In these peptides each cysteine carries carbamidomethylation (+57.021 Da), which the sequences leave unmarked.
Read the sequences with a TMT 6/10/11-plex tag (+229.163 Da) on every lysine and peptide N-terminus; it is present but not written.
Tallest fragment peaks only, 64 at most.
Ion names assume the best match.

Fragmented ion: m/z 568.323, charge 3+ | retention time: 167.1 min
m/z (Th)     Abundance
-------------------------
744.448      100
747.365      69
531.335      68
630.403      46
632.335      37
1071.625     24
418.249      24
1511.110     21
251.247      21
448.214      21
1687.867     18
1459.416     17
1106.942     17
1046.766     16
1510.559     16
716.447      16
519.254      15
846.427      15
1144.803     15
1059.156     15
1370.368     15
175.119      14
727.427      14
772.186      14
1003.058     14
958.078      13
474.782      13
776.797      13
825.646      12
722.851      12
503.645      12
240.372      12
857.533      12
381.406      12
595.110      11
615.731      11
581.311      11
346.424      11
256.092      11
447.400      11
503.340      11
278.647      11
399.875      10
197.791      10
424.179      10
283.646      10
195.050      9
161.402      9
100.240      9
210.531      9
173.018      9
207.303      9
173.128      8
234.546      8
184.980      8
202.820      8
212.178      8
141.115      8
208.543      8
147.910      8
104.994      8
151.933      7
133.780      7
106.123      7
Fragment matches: y1 +R (175.119); y4 +GSE (448.214); y5 +A (519.254); y6 +L (632.335); y7 +D (747.365); y8 +V (846.427); b2 +TS (418.249); b3 +I (531.335); b4 +V (630.403); b5 +N (744.448); b6 +L (857.533); b8 +VD (1071.625); b5-NH3 (727.427); a3 (503.340); a5 (716.447)
Best hit: TSIVNLVDLAGSER
Certainty: 0.99
Mods: only the fixed ones; Chemical formula: C70[13C]4H128N19[15N]O25; Explained intensity: 46%; Cleavages seen: 10 of 13; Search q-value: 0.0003; Stretches of unproven order: T1-S2, G11-E13

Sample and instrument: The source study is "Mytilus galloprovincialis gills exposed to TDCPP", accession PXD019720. This one is from Mytilus galloprovincialis. Conditions of this sample: run type: fraction series; material: gills; mixed conditions: control, solvent control (acetone) and TDCPP 10 µg/L at 7 and 28 days; extract: high pH reversed-phase peptide fraction; fraction: fraction 5. The peptides come from proteins digested with trypsin. Acquired on LTQ Orbitrap Elite.